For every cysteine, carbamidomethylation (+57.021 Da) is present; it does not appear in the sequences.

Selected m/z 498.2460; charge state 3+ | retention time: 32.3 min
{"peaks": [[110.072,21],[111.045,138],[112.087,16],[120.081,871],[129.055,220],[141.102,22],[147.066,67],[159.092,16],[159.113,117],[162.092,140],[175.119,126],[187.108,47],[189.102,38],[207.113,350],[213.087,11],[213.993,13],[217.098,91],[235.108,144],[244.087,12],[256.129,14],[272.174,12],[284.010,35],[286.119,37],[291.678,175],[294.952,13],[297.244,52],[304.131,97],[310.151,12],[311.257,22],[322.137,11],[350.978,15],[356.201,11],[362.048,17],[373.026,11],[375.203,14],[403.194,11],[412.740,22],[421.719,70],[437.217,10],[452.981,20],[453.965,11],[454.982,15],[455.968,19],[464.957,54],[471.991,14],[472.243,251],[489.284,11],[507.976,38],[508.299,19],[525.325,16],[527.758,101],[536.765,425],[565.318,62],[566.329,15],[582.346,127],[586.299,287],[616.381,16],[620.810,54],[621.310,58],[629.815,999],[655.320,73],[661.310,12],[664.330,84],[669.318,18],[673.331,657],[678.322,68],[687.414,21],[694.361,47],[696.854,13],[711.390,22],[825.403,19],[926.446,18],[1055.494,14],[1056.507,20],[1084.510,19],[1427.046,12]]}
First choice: FSSVETMEGPPRR [99%]
Modified residues: none | Molecular formula: C63H101N19O21S | Calculated mass: 1491.7140 Da | Error: +1.4 ppm | Explained intensity: 79% | Backbone bonds with an ion: 10 of 12 | Protein match: Zinc finger protein 581 (ZNF581, Q9P0T4) | Species: Homo sapiens | Measured neutral mass: 1491.716 Da | Order not shown by the fragments: P10-R12
Ion assignments: 629.815 [y11++]; 120.081 [Imm-F]; 673.331 [y12++]; 536.765 [y9++]; 207.113 [a2]; 586.299 [y10++]; 472.243 [y8++]; 291.678 [y5++]; 235.108 [b2]; 582.346 [y5]; 175.119 [y1]; 159.113 [internal SV-CO]; 527.758 [y9-H2O++]; 304.131 [b3-H2O]; 217.098 [b2-H2O]; 664.330 [y12-H2O++]; 421.719 [y7++]; 565.318 [y5-NH3]; 621.310 [y11-H2O++ iso1]; 620.810 [y11-H2O++]; 187.108 [internal SV]; 694.361 [y6-NH3]; 711.390 [y6]; 825.403 [y7-NH3]; 508.299 [y4-NH3]; 926.446 [y8-NH3]; 112.087 [Imm-R-NH3]; 525.325 [y4]; 1055.494 [y9-NH3]; 403.194 [b4-H2O]; 356.201 [y6++]; 322.137 [b3]

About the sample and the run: Organism of origin: Homo sapiens. Fragmentation was carried out by HCD.